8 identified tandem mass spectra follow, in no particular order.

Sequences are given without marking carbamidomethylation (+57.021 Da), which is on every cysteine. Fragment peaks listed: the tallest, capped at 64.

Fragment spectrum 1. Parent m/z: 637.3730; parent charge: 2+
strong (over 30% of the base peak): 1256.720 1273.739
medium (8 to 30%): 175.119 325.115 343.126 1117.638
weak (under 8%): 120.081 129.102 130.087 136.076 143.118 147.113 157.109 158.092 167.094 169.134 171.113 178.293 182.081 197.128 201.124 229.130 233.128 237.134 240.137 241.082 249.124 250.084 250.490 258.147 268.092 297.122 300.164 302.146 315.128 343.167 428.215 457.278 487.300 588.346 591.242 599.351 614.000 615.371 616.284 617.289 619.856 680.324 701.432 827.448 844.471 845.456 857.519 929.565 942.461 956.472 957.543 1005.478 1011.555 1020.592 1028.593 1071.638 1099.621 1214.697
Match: RPYGVITGLAAR
Confidence: firm, 99%
Intensity explained: 54% | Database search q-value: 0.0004 | Species: Mus musculus | Measured neutral mass: 1272.731 Da | Stretches of unproven order: G4-V5
Fragment ions: 136.076 is immonium Y; 157.109 is y1-H2O; 158.092 is y1-NH3; 175.119 is y1; 229.130 is y2-NH3; 237.134 is b2-NH3; 300.164 is y3-NH3; 487.300 is y5; 588.346 is y6; 701.432 is y7; 827.448 is b8-NH3; 844.471 is b8; 857.519 is y9; 957.543 is b9; 1011.555 is b10-NH3; 1020.592 is y10; 1028.593 is b10; 1071.638 is a11; 1099.621 is b11; 1117.638 is y11; 1273.739 is p

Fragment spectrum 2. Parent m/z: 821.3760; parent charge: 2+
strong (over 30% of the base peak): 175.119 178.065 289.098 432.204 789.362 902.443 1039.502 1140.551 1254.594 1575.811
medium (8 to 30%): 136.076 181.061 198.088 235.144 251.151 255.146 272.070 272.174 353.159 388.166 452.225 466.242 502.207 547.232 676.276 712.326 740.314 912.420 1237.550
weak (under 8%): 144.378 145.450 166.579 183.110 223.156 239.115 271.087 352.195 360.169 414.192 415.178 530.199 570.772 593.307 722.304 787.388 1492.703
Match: CQVNTHIIEDCPR
Confidence: firm, 99%
Intensity explained: 77% | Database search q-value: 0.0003 | Species: Mus musculus | Measured neutral mass: 1640.737 Da | Stretches of unproven order: C1-Q2
Fragment ions: 175.119 is y1; 223.156 is internal HI-CO; 239.115 is internal TH; 251.151 is internal HI; 255.146 is y2-NH3; 271.087 is b2-H2O; 272.070 is b2-NH3; 272.174 is y2; 289.098 is b2; 353.159 is internal NTH; 360.169 is a3; 388.166 is b3; 414.192 is y3-H2O; 415.178 is y3-NH3; 432.204 is y3; 452.225 is internal VNTH; 466.242 is internal NTHI; 502.207 is b4; 530.199 is y4-NH3; 547.232 is y4; 570.772 is y9^2+; 676.276 is y5; 712.326 is a6; 722.304 is b6-H2O; 740.314 is b6; 789.362 is y6; 902.443 is y7; 1039.502 is y8; 1140.551 is y9; 1237.550 is y10-NH3; 1254.594 is y10

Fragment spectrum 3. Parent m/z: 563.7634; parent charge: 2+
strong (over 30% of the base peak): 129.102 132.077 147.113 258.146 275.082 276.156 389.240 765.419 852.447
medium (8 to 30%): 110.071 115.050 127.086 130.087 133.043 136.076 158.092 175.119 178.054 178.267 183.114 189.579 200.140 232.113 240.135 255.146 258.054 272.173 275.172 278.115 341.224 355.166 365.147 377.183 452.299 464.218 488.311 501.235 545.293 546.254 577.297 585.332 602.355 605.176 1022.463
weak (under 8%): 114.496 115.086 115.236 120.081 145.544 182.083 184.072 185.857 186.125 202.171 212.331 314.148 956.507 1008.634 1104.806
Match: NCSYNVIEK
Confidence: firm, 99%
Intensity explained: 58% | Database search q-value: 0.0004 | Species: Mus musculus | Measured neutral mass: 1125.512 Da | Stretches of unproven order: N1-C2
Fragment ions: 129.102 is y1-H2O; 130.087 is y1-NH3; 133.043 is immonium C(cam); 136.076 is immonium Y; 147.113 is y1; 258.054 is b2-NH3; 258.146 is y2-H2O; 275.082 is b2; 276.156 is y2; 278.115 is internal YN; 365.147 is internal SYN; 377.183 is internal YNV; 389.240 is y3; 464.218 is internal SYNV; 488.311 is y4; 585.332 is y5-NH3; 602.355 is y5; 765.419 is y6; 852.447 is y7

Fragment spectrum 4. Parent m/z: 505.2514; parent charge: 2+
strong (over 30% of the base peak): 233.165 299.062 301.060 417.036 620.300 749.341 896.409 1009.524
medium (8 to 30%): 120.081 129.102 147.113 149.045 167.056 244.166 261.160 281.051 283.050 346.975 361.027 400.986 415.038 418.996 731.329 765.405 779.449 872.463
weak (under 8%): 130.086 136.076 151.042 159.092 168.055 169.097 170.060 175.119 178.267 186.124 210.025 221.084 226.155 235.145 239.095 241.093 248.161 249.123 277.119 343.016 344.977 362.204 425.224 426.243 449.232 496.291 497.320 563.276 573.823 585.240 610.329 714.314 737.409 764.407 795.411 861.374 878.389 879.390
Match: IFEGNSNTK
Confidence: firm, 99%
Intensity explained: 45% | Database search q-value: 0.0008 | Species: Mus musculus | Measured neutral mass: 1008.488 Da | Stretches of unproven order: none
Fragment ions: 120.081 is immonium F; 129.102 is y1-H2O; 130.086 is y1-NH3; 147.113 is y1; 233.165 is a2; 248.161 is y2; 249.123 is internal FE-CO; 261.160 is b2; 277.119 is internal FE; 362.204 is y3; 449.232 is y4; 563.276 is y5; 620.300 is y6; 731.329 is y7-H2O; 749.341 is y7; 879.390 is y8-NH3; 896.409 is y8

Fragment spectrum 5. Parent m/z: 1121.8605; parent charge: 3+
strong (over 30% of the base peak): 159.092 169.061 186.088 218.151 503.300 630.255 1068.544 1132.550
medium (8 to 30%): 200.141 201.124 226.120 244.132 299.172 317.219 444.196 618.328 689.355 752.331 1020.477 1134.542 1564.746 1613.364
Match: GQLSDDEKFLFVDKNFM(+15.99)NSPM(+15.99)AQADWVAK
Confidence: good, 90%
Intensity explained: 71% | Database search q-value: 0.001 | Species: Mus musculus | Measured neutral mass: 3362.560 Da | Stretches of unproven order: G1-Q2, S4-S19, P20-A24, A28-K29
Fragment ions: 159.092 is immonium W; 169.061 is b2-NH3; 186.088 is b2; 200.141 is y2-H2O; 201.124 is y2-NH3; 218.151 is y2; 244.132 is internal DK; 299.172 is b3; 317.219 is y3; 444.196 is internal PM(+15.99)AQ; 503.300 is y4; 618.328 is y5; 630.255 is internal PM(+15.99)AQAD; 1132.550 is y10

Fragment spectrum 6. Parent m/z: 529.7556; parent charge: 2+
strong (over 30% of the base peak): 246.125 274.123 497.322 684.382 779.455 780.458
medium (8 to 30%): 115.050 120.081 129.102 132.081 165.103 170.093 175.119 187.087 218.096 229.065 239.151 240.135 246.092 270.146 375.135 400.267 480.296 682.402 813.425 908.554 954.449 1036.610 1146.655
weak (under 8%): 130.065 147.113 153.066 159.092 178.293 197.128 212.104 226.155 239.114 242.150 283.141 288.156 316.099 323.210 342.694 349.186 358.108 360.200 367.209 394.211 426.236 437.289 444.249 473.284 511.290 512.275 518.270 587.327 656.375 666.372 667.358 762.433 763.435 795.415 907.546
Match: NMEPNINAR
Confidence: firm, 99%
Intensity explained: 28% | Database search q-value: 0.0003 | Species: Mus musculus | Measured neutral mass: 1057.497 Da | Stretches of unproven order: N1-M2, N7-A8
Fragment ions: 175.119 is y1; 218.096 is a2; 229.065 is b2-NH3; 246.092 is b2; 342.694 is y6^2+; 358.108 is b3-NH3; 360.200 is y3; 375.135 is b3; 473.284 is y4; 587.327 is y5; 667.358 is y6-NH3; 684.382 is y6; 795.415 is y7-H2O; 813.425 is y7

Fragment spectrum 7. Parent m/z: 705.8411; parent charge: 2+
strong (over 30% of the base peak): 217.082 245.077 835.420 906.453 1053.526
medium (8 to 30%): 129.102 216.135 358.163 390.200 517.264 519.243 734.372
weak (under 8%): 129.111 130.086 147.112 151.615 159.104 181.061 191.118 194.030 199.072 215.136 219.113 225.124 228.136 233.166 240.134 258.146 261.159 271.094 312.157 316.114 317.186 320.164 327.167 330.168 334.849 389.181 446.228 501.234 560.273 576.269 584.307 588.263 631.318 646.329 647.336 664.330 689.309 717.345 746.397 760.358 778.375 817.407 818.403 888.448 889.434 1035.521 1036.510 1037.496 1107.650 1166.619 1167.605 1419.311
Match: DEIFATSKENEK
Confidence: firm, 99%
Intensity explained: 82% | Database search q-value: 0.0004 | Species: Mus musculus | Measured neutral mass: 1409.668 Da | Stretches of unproven order: D1-E2, N10-E11
Fragment ions: 129.102 is y1-H2O; 130.086 is y1-NH3; 147.112 is y1; 191.118 is internal FA-CO; 216.135 is internal SK; 217.082 is a2; 219.113 is internal FA; 233.166 is internal IF-CO; 245.077 is b2; 258.146 is y2-H2O; 261.159 is internal IF; 320.164 is internal FAT; 330.168 is a3; 358.163 is b3; 390.200 is y3; 446.228 is internal TSKE; 501.234 is y4-H2O; 519.243 is y4; 576.269 is b5; 647.336 is y5; 717.345 is y6-NH3; 734.372 is y6; 817.407 is y7-H2O; 818.403 is y7-NH3; 835.420 is y7; 888.448 is y8-H2O; 889.434 is y8-NH3; 906.453 is y8; 1035.521 is y9-H2O; 1036.510 is y9-NH3; 1053.526 is y9; 1166.619 is y10

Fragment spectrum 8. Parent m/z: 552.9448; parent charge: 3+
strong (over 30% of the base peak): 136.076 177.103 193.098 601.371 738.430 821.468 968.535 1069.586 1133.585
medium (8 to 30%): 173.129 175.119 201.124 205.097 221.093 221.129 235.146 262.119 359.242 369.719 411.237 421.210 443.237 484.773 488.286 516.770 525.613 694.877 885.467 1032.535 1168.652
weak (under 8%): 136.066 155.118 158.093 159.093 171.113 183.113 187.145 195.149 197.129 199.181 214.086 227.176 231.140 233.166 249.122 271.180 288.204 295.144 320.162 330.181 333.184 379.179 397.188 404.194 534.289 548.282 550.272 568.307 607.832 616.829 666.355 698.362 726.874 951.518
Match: GFGYVTFM(+15.99)HLEALR
Confidence: firm, 99%
Intensity explained: 84% | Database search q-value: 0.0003 | Measured neutral mass: 1655.813 Da | Stretches of unproven order: G1-F2
Fragment ions: 136.076 is immonium Y; 158.093 is y1-NH3; 173.129 is internal VT-CO; 175.119 is y1; 177.103 is a2; 183.113 is internal VT-H2O; 193.098 is internal GY-CO; 201.124 is internal VT; 205.097 is b2; 221.093 is internal GY; 262.119 is b3; 271.180 is y2-NH3; 288.204 is y2; 320.162 is internal GYV; 359.242 is y3; 369.719 is y6^2+; 411.237 is y7-CH4SO^2+; 421.210 is internal GYVT; 443.237 is y7^2+; 484.773 is y8-CH4SO^2+; 488.286 is y4; 516.770 is y8^2+; 601.371 is y5; 616.829 is y10^2+; 694.877 is y12-CH4SO^2+; 698.362 is y11^2+; 726.874 is y12^2+; 738.430 is y6; 821.468 is y7-CH4SO; 885.467 is y7; 968.535 is y8-CH4SO; 1032.535 is y8; 1069.586 is y9-CH4SO; 1133.585 is y9; 1168.652 is y10-CH4SO

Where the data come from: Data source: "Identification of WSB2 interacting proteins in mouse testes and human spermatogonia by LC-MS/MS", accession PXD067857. Species in the dataset: Homo sapiens and Mus musculus. Digestion of the proteins employed trypsin. MS used: Orbitrap Fusion Lumos. These are deconvoluted peaks, so an ion of higher charge, the precursor included, can appear at its 1+ m/z.